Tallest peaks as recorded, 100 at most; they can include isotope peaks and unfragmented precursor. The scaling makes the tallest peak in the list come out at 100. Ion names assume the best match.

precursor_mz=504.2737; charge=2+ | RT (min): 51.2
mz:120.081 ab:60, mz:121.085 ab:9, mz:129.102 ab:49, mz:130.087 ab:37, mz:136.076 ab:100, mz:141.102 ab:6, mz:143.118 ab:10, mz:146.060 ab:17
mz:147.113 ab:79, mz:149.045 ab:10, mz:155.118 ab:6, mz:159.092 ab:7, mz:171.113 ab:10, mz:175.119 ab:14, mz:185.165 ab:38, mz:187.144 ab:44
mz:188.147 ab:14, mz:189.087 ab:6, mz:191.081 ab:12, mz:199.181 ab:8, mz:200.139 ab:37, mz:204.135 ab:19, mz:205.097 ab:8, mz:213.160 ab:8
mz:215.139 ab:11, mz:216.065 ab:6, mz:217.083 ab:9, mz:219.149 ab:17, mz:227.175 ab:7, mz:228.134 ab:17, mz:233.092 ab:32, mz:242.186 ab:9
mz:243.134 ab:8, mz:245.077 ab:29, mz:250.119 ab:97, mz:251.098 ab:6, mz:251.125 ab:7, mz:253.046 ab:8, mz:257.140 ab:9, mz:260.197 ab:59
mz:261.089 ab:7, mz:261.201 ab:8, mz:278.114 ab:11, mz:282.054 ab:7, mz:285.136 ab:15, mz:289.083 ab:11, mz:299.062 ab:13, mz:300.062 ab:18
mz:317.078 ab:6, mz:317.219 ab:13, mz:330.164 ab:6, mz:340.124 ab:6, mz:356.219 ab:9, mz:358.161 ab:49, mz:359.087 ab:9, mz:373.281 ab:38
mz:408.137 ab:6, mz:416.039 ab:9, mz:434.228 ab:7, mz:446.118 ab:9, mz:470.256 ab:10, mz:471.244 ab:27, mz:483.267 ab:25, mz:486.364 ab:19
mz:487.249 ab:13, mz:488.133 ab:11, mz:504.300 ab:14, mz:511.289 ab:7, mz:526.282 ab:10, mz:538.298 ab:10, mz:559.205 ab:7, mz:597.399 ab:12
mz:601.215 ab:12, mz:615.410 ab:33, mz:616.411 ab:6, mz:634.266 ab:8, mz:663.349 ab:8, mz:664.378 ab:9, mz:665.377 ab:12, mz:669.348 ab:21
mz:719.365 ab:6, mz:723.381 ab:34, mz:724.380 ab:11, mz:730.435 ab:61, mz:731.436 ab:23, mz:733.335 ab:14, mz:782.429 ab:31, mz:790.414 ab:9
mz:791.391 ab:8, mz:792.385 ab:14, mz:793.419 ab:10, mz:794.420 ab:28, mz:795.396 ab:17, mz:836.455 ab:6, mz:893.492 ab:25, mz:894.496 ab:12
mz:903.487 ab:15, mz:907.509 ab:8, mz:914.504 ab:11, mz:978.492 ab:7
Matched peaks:
136.076	imm Y
250.119	a2
147.113	y1
730.435	y6
260.197	y2
129.102	y1-H2O
358.161	DEI internal
373.281	y3
130.087	y1-NH3
615.410	y5
471.244	DEIL internal
893.492	y7
731.436	y6 M+1
486.364	y4
894.496	y7 M+1
597.399	y5-H2O
278.114	b2
356.219	EIL internal
242.186	y2-H2O
261.201	y2 M+1
261.089	b2-NH3
408.137	YDE internal
616.411	y5 M+1
Call: NYDEILLK
Match probability: 99%
PTMs: none | Chemical formula: C46H74N10O15 | Error: -0.7 ppm | Bonds covered: 7 of 7 | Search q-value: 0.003 | Protein: Pyruvate kinase (pk, A0A097IU28) | Residues: 252-259 | Neutral mass: 1006.533 Da | Residues whose order the peaks leave open: none

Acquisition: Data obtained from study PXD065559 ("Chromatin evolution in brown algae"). The sample: organism: Undaria pinnatifida; medium: Provasoli enriched seawater; extract: acid-extracted histones, in-gel trypsin digest; method: Orbitrap Astral, data-dependent acquisition. Cleavage enzyme: trypsin. Frag. method: HCD.